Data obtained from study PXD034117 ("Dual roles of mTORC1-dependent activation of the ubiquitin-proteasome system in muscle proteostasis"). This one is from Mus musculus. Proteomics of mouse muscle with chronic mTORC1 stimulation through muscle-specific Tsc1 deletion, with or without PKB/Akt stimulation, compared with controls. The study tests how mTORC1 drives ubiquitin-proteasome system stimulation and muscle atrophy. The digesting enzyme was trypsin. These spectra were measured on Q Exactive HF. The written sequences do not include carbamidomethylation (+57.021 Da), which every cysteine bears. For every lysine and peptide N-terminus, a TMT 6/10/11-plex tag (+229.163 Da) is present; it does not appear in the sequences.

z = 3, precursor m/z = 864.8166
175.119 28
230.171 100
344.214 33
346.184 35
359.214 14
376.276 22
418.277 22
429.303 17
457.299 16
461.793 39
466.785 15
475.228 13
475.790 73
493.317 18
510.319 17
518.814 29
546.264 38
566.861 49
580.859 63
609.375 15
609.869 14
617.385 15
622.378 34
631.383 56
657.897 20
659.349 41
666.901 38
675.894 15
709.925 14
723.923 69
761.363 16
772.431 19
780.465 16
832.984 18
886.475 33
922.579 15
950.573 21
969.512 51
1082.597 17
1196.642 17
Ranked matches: {"EKFSPLTANLM(+15.99)NLLAENGR": "99%"}
Mods: oxidation on M11
Chemical formula: C108[13C]8H192N28[15N]2O34S
Monoisotopic mass: 2591.4147 Da
Precursor mass error: +5.1 ppm
Matched intensity: 69%
Bond coverage: 14 of 18
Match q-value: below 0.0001
Organism: Mus musculus
Residues whose order the peaks leave open: K2-S4, P5-L6, N17-G18
Fragment ions: 175.119 = y1, 230.171 = cleaved tag, 346.184 = y3, 359.214 = b1, 466.785 = b4-H2O++, 475.228 = y4, 475.790 = b4++, 546.264 = y5, 580.859 = b6++, 622.378 = b7-H2O++, 631.383 = b7++, 657.897 = b8-H2O++, 659.349 = y6, 666.901 = b8++, 723.923 = b9++, 772.431 = y7, 780.465 = b10++, 886.475 = y8, 922.579 = a4, 950.573 = b4, 969.512 = y9-CH4SO, 1082.597 = y10-CH4SO, 1196.642 = y11-CH4SO